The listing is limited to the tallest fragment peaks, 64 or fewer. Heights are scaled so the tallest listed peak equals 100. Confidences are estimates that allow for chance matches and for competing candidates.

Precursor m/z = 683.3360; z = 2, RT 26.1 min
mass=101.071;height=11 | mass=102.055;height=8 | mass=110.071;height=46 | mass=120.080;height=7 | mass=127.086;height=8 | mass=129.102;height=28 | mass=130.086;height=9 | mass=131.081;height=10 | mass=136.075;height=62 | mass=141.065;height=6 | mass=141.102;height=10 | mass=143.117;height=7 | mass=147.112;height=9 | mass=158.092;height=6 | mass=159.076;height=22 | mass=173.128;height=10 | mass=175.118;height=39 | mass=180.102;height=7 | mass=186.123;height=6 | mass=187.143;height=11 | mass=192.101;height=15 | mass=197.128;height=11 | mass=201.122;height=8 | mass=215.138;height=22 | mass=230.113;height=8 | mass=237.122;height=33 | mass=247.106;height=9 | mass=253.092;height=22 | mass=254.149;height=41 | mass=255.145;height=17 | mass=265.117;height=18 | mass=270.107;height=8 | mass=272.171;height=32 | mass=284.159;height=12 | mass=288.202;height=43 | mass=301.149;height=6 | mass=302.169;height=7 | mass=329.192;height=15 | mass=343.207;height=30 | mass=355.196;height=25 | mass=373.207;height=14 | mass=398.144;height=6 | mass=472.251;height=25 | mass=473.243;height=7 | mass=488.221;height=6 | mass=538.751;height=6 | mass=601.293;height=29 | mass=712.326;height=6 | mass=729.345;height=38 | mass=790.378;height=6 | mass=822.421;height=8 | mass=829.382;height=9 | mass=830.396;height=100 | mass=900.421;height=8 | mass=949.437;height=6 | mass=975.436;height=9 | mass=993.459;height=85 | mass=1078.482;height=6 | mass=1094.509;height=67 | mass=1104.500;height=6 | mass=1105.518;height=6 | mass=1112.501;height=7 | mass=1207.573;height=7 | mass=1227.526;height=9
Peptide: ASLTYTQEEAPR
Confidence: confident, 99%
Modified residues: none
Formula: C58H92N16O22
Calculated monoisotopic mass: 1364.6572 Da
Explained intensity: 65%
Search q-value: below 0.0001
From protein: Uncharacterized protein (PTTT1_LOCUS3896, A0A8J9S283)
Location: 29-40
Protein's organism: Phaeodactylum tricornutum
Neutral mass: 1364.657 Da
Annotated peaks: 101.071: immonium Q | 102.055: immonium E | 131.081: a2 | 136.075: immonium Y | 141.065: b2-H2O | 158.092: y1-NH3 | 159.076: b2 | 173.128: internal-SL-CO | 175.118: y1 | 187.143: internal-LT-CO | 197.128: internal-LT-H2O | 201.122: internal-SL | 215.138: internal-LT | 230.113: internal-TQ | 237.122: internal-TY-CO | 247.106: internal-TY-H2O | 254.149: b3-H2O | 255.145: y2-NH3 | 265.117: internal-TY | 272.171: y2 | 284.159: internal-SLT-H2O | 302.169: internal-SLT | 343.207: y3 | 355.196: b4-H2O | 373.207: b4 | 472.251: y4 | 538.751: y9-H2O++ | 601.293: y5 | 712.326: y6-NH3 | 729.345: y6 | 830.396: y7 | 993.459: y8

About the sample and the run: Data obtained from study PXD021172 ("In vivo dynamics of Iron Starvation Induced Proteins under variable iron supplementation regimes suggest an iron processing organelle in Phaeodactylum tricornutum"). The sample analysed here came from Phaeodactylum tricornutum. The digesting enzyme was trypsin. Measured on Q Exactive Plus.